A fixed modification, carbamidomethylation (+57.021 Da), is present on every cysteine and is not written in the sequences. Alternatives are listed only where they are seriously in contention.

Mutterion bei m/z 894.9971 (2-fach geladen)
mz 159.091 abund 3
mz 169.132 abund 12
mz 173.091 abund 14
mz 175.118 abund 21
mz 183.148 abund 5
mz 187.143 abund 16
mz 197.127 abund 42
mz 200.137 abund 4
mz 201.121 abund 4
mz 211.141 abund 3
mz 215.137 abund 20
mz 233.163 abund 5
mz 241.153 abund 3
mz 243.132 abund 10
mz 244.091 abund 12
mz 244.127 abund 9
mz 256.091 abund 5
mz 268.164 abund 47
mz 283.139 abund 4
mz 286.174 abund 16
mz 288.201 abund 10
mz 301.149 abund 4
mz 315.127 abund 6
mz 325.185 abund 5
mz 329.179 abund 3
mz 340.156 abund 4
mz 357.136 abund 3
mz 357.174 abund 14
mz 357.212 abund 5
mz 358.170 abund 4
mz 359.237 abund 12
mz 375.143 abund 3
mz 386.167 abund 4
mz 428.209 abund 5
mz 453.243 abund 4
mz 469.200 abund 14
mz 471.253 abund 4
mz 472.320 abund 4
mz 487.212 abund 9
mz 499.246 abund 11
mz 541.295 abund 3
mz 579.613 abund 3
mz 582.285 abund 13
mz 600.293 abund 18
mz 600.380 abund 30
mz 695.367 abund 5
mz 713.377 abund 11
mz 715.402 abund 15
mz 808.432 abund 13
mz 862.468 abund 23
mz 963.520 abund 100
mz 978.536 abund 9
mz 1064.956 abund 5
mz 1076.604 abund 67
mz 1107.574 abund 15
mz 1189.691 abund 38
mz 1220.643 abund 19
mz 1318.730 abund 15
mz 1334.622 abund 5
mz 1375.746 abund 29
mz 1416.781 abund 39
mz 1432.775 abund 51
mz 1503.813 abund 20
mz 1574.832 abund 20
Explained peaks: -
Proposed sequence: no confident match
Measured neutral mass: 1787.980 Da

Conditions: Protease used: trypsin. Acquisition instrument: Q Exactive.